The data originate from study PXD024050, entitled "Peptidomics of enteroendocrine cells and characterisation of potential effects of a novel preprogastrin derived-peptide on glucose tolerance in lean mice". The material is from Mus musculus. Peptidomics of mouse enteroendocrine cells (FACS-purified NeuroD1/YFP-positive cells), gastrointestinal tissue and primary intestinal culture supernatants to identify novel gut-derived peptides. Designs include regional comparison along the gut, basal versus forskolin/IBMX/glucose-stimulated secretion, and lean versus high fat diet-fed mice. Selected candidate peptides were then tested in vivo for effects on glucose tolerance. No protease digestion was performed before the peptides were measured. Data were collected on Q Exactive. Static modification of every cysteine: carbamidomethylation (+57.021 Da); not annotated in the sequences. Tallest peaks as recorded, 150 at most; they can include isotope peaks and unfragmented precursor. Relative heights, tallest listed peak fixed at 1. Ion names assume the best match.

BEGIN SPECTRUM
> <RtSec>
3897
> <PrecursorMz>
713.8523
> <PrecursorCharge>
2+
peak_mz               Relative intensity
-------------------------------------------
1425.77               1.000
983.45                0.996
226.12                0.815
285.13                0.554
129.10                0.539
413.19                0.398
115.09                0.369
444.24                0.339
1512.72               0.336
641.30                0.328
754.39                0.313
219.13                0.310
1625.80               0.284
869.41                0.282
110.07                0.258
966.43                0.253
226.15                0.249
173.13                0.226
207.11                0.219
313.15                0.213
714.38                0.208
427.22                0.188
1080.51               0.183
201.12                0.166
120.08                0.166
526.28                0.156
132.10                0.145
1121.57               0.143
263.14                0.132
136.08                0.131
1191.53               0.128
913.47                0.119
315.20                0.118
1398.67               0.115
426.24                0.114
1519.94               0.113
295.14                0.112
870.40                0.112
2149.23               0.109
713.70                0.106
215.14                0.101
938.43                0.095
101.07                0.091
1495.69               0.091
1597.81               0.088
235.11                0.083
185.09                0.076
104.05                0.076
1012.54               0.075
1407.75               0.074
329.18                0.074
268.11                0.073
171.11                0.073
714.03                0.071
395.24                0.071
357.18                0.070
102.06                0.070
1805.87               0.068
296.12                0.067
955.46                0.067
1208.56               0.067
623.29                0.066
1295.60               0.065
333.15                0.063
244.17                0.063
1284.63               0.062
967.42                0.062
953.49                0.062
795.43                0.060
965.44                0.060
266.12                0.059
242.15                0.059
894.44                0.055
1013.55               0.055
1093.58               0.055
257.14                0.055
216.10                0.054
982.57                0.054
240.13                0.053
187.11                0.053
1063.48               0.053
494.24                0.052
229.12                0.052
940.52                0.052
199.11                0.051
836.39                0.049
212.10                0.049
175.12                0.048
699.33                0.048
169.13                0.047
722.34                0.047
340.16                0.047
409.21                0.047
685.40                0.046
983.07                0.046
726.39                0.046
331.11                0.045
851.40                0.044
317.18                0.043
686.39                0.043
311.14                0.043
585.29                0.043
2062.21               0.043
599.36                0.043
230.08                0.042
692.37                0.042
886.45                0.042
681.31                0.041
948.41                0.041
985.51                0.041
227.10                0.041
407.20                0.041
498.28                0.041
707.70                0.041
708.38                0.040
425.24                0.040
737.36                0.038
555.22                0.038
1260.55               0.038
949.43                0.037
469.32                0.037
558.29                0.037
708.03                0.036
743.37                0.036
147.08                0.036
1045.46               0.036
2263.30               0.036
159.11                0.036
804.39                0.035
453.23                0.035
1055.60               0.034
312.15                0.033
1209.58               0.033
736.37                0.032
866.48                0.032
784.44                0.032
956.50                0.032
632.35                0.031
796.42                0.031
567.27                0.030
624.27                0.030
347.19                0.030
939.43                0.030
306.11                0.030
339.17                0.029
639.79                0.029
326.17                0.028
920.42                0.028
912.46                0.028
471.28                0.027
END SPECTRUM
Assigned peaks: y1+ at 132.10, y2+ at 219.13, y3+ at 347.19, y4+ at 444.24, y5+ at 558.29, b2+ at 285.13, b3+ at 413.19, b4+ at 526.28, b5+ at 641.30, b6+ at 754.39, b7+ at 869.41, b8+ at 983.45, b9+ at 1080.51, b10+ at 1208.56, b11+ at 1295.60, y2-H2O+ at 201.12, y3-H2O+ at 329.18, y4-H2O+ at 426.24, y4-NH3+ at 427.22, b5-H2O+ at 623.29, b5-NH3+ at 624.27, b6-H2O+ at 736.37, b6-NH3+ at 737.36, b7-H2O+ at 851.40, b8-H2O+ at 965.44, b8-NH3+ at 966.43, b9-NH3+ at 1063.48, b10-NH3+ at 1191.53, b11-NH3++ at 639.79, a2+ at 257.14, a4+ at 498.28, a6+ at 726.39, a8+ at 955.46, PQS-H2O internal at 295.14, PQS internal at 313.15, NPQ internal at 340.16, QLD internal at 357.18, HQLD internal at 494.24, Imm-Q at 101.07, Imm-H at 110.07, Imm-F at 120.08
First choice: FHQLDIDNPQSI
How sure: near certain, 99%
Elemental formula: C63H95N17O21 | Precursor mass error: +0.8 ppm | Explained intensity: 41% | Backbone bonds with an ion: 10 of 11 | From protein: Carbonyl reductase [NADPH] 1 (Cbr1, P48758) | Position in protein: 59-70 | Measured neutral mass: 1425.690 Da